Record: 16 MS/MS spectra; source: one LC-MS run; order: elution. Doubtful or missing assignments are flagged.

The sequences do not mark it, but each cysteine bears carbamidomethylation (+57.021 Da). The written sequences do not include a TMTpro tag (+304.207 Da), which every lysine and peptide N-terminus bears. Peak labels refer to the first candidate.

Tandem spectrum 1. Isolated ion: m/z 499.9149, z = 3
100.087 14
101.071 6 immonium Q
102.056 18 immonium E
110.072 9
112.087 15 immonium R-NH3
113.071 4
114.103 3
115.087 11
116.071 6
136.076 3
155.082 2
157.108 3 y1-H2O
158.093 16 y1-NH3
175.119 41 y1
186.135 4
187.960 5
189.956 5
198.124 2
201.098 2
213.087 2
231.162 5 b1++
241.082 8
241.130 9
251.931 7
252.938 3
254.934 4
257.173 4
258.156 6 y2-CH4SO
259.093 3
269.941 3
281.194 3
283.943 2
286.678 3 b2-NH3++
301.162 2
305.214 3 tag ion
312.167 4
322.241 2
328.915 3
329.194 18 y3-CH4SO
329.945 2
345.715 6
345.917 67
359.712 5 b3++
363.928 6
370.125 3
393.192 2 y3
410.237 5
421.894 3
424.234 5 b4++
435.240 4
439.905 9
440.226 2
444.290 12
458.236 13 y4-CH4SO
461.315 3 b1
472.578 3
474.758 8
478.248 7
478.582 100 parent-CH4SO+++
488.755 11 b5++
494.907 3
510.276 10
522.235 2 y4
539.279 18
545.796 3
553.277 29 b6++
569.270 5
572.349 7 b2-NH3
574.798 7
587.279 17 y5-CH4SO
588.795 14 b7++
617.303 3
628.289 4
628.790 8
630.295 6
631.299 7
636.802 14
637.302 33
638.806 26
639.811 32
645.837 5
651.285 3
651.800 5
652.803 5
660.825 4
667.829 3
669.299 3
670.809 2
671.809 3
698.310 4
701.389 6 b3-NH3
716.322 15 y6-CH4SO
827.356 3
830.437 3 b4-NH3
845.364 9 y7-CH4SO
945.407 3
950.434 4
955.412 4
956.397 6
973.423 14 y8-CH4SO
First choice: RQEEEEAM[Oxidation]R (firm)
Matched intensity: 44%

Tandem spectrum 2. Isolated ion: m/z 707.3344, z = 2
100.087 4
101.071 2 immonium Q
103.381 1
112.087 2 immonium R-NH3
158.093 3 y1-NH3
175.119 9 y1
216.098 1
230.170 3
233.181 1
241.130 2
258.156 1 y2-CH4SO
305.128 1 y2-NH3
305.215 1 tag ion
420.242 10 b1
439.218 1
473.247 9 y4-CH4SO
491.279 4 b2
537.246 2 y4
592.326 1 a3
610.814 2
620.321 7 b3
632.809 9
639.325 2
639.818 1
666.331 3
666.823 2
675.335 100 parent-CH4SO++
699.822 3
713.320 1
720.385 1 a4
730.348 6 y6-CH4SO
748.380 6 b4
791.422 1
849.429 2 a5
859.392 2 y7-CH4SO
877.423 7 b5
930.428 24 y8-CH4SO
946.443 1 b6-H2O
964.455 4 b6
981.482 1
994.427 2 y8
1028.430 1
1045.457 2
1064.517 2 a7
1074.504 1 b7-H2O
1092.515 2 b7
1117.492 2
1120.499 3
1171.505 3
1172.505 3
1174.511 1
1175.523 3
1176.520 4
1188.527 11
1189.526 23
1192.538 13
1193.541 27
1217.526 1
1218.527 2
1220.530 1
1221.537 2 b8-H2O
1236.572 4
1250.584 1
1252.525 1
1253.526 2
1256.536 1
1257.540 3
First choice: DAEQESQM[Oxidation]R (firm)
Matched intensity: 59%

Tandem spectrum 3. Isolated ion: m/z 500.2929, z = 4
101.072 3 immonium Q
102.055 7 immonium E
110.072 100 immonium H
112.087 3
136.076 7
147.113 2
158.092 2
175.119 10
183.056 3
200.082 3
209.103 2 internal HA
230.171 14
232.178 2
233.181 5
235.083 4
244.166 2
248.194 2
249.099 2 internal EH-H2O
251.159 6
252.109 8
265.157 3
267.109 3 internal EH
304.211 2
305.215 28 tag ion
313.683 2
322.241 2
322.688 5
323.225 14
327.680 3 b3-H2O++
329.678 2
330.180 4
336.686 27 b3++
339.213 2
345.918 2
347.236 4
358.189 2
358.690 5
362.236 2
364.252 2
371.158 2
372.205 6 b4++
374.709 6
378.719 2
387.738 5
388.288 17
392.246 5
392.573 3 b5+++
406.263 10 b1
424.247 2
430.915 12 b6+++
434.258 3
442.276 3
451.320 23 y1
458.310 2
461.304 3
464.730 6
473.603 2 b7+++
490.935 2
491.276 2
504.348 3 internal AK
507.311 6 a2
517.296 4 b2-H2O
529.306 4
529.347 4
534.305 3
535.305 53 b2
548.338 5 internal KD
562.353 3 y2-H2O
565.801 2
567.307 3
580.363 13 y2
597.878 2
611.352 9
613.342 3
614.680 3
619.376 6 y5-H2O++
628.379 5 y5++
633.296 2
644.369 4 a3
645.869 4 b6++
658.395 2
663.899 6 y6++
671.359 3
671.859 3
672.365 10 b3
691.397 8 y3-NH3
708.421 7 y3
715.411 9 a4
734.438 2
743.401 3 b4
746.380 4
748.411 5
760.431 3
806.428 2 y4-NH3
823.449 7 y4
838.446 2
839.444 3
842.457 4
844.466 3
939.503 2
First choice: TEHAKDQEK (firm)
Matched intensity: 60%

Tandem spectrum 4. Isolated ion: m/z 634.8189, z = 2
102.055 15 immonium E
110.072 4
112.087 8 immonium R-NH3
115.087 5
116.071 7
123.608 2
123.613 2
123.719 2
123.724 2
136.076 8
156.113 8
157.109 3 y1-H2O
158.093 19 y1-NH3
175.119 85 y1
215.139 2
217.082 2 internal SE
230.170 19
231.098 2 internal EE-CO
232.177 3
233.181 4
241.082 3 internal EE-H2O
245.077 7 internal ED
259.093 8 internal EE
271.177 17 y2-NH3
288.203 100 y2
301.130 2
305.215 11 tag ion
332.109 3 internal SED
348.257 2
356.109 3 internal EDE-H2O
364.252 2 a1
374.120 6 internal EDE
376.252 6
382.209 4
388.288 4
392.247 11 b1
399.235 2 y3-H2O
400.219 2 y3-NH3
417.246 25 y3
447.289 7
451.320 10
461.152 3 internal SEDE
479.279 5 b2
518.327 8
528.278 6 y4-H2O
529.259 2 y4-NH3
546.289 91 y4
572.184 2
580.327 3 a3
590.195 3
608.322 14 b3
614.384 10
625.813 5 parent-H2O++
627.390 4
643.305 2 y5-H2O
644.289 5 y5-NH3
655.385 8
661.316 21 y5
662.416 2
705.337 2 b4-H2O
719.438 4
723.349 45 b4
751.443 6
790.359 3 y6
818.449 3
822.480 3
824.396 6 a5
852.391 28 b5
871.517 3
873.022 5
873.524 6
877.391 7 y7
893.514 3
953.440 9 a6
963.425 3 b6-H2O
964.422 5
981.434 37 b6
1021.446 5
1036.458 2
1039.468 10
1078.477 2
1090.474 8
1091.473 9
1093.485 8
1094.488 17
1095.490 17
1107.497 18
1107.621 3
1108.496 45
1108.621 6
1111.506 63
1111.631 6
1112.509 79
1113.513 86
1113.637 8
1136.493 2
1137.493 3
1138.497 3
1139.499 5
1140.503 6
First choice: SSEDEELR (firm)
Matched intensity: 52%

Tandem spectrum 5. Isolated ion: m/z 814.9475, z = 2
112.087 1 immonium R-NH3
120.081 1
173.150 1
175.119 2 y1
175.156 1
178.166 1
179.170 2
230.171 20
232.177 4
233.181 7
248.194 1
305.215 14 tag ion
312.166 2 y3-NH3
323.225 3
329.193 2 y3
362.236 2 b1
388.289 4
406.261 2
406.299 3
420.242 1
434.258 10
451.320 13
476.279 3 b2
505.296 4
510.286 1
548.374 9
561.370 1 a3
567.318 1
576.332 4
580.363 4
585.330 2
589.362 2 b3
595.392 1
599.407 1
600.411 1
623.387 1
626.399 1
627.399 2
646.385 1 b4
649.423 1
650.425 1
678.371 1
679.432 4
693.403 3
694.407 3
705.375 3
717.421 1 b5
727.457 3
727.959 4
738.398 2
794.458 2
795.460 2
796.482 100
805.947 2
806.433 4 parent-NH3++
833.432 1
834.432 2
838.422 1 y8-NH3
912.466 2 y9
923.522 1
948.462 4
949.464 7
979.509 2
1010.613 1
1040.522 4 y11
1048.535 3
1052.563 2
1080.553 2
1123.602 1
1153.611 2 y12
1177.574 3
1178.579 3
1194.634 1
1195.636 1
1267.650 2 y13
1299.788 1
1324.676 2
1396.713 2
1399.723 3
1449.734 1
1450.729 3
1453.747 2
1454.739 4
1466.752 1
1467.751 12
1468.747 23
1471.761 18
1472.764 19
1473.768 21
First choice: GNLGAGNGNLQGPR (good)
Matched intensity: 10%
Probable co-eluting peptide: EAAEQDVEK (2+, m/z 813.94): 451.320 -> y1 | 505.296 -> b2 | 576.332 -> b3 | 580.363 -> y2 | 679.432 -> y3 | 705.375 -> b4 | 794.458 -> y4 | 833.432 -> b5 | 948.462 -> b6

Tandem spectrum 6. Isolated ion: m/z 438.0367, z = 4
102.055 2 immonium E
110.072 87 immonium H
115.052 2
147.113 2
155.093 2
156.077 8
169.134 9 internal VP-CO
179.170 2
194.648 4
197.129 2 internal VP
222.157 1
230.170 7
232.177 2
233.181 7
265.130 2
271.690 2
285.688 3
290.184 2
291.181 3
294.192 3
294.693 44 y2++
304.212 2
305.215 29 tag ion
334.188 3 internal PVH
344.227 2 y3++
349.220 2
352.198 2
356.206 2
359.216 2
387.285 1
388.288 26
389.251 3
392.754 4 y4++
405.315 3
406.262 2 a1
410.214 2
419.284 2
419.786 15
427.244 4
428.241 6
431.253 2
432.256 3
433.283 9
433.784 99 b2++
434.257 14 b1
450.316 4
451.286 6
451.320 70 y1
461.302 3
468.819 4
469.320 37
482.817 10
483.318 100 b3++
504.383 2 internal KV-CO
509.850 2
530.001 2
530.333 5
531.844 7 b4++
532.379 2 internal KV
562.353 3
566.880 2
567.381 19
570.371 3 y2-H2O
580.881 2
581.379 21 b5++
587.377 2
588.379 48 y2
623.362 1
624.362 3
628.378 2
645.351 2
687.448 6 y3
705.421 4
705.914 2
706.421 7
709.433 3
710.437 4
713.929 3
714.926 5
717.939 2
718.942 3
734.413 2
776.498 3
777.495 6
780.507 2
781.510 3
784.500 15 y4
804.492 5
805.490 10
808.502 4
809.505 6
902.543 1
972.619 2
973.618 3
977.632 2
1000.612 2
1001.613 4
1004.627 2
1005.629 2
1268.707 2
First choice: EKVPVHK (firm)
Matched intensity: 63%

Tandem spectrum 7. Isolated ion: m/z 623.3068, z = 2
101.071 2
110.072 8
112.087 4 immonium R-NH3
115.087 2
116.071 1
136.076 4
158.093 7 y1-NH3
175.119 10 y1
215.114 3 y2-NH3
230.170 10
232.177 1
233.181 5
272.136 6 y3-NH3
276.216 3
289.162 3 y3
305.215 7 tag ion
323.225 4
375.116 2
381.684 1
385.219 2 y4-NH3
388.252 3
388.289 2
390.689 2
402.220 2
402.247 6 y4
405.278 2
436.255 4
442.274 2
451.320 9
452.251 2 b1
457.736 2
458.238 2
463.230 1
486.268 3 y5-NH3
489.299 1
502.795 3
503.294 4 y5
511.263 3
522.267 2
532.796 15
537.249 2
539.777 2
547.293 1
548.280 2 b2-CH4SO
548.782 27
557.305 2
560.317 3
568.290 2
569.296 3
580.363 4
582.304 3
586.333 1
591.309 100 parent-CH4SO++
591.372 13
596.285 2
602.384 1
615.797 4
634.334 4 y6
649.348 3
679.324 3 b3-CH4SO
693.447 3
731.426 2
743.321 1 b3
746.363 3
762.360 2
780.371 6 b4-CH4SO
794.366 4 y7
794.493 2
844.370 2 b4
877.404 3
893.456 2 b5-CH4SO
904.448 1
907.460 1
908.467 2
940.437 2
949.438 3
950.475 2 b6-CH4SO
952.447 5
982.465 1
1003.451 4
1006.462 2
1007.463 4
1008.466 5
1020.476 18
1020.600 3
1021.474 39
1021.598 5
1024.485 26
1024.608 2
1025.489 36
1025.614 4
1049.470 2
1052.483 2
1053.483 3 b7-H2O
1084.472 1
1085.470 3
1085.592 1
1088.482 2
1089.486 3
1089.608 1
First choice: M[Oxidation]CMTLGGR (fair) / MCM[Oxidation]TLGGR (speculative)
The peaks do not settle the modification site.

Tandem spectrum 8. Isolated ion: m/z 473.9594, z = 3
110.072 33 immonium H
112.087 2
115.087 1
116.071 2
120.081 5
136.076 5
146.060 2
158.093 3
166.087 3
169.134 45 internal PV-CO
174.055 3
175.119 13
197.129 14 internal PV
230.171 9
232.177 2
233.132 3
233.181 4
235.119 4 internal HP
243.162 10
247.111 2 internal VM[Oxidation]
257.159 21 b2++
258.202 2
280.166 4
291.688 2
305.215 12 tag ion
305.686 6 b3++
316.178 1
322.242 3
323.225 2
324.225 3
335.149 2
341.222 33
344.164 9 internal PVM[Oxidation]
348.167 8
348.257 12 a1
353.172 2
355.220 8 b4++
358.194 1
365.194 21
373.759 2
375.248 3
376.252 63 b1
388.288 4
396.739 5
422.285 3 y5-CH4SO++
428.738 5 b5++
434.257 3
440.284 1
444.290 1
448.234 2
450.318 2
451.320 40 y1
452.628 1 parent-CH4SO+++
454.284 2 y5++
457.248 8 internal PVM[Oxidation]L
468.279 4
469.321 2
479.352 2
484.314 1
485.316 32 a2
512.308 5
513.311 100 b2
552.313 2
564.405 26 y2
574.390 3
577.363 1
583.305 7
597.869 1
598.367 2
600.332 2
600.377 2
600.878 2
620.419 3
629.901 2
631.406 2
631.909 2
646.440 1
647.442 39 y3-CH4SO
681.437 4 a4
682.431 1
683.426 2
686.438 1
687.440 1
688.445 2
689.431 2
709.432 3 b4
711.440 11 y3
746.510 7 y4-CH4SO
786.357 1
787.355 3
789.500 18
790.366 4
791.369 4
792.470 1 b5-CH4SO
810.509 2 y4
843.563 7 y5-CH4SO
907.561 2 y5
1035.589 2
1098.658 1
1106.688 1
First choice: AHPVM[Oxidation]LK (firm)
Matched intensity: 66%

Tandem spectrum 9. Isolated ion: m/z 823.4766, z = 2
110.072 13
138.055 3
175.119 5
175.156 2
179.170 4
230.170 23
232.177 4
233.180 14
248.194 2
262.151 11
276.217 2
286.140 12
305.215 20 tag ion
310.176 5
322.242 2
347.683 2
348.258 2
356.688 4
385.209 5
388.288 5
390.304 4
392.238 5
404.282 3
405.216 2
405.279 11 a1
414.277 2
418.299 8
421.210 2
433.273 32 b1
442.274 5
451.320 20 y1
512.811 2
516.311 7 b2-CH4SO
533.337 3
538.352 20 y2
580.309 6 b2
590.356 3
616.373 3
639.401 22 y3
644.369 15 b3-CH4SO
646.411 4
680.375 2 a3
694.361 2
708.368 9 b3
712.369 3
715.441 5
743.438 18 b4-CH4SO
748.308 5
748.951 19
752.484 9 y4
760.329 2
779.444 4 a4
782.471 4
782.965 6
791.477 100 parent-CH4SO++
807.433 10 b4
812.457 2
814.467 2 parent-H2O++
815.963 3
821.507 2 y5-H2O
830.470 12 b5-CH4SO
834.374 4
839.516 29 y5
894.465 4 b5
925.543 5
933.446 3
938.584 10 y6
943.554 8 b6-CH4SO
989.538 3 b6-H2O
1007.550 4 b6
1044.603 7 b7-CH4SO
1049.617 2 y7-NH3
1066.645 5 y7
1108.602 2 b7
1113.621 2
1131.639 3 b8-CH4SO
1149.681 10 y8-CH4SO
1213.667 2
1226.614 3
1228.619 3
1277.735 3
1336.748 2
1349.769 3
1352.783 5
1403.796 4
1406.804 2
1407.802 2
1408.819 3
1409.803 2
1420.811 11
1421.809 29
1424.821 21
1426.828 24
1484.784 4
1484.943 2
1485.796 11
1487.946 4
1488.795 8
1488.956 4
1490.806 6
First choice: QM[Oxidation]QVSLTSK (firm)
Matched intensity: 51%

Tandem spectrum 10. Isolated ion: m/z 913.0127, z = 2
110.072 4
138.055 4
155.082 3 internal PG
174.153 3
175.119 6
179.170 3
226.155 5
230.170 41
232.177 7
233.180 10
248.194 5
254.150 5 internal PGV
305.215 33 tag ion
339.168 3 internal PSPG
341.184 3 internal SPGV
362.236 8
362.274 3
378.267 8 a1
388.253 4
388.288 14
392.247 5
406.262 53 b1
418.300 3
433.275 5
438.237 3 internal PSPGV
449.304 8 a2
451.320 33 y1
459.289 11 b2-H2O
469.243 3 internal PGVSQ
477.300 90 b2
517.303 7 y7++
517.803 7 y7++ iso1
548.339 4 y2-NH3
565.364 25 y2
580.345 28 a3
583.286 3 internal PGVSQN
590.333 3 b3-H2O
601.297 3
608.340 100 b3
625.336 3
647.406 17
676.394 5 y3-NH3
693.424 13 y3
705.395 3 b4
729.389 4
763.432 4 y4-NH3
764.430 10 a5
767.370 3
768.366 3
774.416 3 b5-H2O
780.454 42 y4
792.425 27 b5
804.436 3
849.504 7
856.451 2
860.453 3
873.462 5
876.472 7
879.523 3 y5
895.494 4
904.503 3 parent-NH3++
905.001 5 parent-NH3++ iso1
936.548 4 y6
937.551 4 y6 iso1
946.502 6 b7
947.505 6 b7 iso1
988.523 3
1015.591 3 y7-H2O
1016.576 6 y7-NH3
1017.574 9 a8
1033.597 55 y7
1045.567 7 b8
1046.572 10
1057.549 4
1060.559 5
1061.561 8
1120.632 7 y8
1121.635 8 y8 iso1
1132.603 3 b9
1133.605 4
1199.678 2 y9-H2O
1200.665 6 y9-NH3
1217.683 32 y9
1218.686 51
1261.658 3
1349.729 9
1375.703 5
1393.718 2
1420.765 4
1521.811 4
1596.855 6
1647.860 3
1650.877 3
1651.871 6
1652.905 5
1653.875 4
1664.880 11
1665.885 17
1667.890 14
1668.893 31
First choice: TAMPSPGVSQNK (firm)
Matched intensity: 64%

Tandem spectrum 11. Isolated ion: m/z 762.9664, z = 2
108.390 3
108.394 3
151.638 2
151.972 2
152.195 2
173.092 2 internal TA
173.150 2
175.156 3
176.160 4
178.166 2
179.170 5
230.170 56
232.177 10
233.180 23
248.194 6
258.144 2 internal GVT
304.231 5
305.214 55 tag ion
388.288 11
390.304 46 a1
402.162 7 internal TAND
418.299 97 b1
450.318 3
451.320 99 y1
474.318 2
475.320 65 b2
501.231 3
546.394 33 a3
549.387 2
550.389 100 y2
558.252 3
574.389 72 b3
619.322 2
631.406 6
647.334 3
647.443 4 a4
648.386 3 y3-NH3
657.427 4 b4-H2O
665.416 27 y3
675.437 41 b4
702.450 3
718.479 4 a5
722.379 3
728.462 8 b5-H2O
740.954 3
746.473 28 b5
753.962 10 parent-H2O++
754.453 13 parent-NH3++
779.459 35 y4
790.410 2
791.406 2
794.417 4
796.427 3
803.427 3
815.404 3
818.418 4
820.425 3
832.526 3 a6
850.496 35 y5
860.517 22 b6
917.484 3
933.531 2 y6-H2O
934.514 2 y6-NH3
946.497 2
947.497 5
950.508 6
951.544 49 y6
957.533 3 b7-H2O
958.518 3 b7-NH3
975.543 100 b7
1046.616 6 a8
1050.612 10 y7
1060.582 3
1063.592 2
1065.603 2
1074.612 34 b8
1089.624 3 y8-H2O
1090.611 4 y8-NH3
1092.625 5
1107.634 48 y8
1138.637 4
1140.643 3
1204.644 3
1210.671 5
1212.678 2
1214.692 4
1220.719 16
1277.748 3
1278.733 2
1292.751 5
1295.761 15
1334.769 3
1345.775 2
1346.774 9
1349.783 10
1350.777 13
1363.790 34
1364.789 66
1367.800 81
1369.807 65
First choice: LGVTANDVK (firm)
Matched intensity: 65%

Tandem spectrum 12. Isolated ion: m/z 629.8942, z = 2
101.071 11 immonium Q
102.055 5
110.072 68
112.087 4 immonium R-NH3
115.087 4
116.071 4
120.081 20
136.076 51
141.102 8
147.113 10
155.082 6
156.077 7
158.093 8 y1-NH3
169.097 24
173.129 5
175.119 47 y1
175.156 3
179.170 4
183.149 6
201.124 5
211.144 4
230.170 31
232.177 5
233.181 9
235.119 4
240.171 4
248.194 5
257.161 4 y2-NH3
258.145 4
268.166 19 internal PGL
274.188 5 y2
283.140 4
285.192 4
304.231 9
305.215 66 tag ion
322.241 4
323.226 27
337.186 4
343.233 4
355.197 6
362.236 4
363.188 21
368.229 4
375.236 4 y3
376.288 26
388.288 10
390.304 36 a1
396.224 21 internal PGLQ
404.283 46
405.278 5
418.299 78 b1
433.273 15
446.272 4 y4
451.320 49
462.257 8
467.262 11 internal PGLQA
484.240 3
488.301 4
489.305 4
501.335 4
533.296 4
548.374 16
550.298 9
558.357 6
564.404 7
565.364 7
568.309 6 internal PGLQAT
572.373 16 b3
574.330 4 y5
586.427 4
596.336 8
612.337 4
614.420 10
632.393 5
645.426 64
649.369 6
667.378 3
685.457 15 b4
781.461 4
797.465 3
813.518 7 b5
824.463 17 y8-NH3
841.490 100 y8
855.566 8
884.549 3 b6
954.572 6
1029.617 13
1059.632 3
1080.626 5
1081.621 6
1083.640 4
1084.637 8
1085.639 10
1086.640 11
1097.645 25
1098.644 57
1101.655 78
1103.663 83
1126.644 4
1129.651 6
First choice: LPGLQATVR (firm)
Matched intensity: 32%

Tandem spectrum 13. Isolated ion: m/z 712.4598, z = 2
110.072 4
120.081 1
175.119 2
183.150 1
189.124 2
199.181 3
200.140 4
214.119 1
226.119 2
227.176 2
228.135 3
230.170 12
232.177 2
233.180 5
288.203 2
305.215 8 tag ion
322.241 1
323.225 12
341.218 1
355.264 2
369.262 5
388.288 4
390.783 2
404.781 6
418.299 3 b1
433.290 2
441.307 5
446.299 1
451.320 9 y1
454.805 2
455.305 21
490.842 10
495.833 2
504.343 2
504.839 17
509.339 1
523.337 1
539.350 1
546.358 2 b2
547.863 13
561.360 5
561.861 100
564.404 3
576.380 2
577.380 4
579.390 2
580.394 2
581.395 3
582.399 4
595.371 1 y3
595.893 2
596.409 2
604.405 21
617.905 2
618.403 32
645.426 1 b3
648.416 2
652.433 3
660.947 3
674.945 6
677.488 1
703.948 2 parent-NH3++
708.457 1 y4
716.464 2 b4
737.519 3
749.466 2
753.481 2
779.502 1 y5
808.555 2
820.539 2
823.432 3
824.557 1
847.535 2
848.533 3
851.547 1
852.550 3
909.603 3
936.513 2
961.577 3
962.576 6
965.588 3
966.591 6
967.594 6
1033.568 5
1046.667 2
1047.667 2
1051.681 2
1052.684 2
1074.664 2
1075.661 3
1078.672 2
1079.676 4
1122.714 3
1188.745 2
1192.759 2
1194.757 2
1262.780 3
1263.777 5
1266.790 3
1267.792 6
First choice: LQVALGSK (good)
Matched intensity: 6%

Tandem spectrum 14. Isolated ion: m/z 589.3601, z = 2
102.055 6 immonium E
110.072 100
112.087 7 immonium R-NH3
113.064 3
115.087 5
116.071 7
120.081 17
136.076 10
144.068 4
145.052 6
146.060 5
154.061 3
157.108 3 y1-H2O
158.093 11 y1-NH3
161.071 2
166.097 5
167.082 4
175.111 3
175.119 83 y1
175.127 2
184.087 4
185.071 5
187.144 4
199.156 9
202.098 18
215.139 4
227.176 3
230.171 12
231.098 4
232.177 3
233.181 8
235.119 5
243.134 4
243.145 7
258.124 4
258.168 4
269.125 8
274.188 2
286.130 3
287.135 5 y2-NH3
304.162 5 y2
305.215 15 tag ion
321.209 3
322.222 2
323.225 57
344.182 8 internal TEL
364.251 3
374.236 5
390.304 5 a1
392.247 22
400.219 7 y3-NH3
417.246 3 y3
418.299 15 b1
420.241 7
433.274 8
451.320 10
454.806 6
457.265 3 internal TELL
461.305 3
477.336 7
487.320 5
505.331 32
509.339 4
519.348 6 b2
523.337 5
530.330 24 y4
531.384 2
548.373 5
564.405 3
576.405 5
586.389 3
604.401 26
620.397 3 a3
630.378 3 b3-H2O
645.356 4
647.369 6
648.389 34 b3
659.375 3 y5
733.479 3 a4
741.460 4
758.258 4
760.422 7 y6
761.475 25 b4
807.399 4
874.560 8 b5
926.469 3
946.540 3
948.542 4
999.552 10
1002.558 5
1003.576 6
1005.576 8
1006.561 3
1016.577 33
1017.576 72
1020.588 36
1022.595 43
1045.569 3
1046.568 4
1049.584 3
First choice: LTELLER (tentative) / ITEILER (tentative)
Mass alone cannot separate the I and L versions.

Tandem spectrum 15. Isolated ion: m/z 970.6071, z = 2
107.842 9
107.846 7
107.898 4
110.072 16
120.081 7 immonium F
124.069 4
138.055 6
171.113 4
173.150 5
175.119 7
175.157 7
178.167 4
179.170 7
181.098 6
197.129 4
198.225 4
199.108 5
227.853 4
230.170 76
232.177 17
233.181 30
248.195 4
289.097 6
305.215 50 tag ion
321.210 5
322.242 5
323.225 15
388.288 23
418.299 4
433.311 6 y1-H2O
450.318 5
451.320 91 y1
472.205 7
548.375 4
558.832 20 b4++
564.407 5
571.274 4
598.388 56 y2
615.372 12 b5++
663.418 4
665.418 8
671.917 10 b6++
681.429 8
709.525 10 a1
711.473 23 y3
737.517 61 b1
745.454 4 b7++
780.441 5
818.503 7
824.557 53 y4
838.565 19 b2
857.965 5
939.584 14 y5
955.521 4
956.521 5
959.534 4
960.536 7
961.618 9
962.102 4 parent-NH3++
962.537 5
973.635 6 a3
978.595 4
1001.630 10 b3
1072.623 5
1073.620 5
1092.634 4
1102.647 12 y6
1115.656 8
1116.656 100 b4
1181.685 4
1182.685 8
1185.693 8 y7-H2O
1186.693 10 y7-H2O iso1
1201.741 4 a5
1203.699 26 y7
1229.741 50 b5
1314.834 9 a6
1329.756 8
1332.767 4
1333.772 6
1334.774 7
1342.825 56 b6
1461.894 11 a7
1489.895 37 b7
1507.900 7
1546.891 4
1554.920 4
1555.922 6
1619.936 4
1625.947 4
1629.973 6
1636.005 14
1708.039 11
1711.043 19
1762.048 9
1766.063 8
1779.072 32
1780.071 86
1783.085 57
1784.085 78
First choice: KTYDLLFK (firm)
Matched intensity: 50%

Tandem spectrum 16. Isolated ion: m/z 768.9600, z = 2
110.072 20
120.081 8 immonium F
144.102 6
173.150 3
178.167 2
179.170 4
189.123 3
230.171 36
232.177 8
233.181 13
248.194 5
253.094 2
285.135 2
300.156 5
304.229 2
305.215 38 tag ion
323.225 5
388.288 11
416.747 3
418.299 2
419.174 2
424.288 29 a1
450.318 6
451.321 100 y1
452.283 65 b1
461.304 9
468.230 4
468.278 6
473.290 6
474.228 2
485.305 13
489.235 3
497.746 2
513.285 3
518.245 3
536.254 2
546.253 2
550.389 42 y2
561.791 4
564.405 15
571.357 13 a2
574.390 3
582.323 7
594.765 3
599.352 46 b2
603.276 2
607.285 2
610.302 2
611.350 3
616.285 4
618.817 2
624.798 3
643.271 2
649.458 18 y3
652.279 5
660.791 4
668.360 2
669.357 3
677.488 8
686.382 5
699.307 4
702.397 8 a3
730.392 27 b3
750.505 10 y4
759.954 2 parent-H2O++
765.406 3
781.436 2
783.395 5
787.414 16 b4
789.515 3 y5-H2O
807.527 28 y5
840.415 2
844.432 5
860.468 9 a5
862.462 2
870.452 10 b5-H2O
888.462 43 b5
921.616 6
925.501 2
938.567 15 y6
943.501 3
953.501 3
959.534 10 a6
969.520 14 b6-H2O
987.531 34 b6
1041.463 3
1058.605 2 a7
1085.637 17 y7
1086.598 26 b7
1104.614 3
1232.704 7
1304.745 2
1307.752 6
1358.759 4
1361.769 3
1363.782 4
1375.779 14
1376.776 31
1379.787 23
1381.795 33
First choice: FFMGTVVK (firm)
Matched intensity: 59%

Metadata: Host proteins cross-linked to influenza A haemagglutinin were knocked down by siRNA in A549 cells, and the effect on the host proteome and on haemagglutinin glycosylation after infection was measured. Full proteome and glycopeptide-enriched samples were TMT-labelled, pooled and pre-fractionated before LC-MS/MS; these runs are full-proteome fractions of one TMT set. Conditions of this sample: organism: Homo sapiens; influenza A virus; strain: A549; material: cells; fraction: F13. The peptides result from digestion with trypsin. Ion dissociation was performed by HCD.